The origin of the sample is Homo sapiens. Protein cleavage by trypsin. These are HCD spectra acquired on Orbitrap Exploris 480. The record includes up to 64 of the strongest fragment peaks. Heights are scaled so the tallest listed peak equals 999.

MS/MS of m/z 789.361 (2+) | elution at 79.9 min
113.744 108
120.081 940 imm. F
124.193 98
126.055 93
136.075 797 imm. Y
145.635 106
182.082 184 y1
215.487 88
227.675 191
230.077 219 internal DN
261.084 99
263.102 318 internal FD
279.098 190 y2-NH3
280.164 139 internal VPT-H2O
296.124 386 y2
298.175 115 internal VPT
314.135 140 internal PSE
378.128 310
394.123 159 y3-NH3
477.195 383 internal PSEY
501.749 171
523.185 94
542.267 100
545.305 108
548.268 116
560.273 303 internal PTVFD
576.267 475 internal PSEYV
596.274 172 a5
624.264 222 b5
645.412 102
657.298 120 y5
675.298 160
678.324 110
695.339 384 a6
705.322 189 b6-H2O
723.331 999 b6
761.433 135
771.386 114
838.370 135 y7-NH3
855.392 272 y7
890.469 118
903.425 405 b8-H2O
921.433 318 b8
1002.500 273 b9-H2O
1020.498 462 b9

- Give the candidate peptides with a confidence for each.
  FPSEYVPTVFDNY [99%]

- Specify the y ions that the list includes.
  y1, y2, y5 and y7.

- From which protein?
  Cell division control protein 42 homolog (CDC42, P60953), residues 28 to 40.

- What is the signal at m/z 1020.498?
  m/z 1020.498 represents b9, namely the first 9 residues (FPSEYVPTV), charge 1+.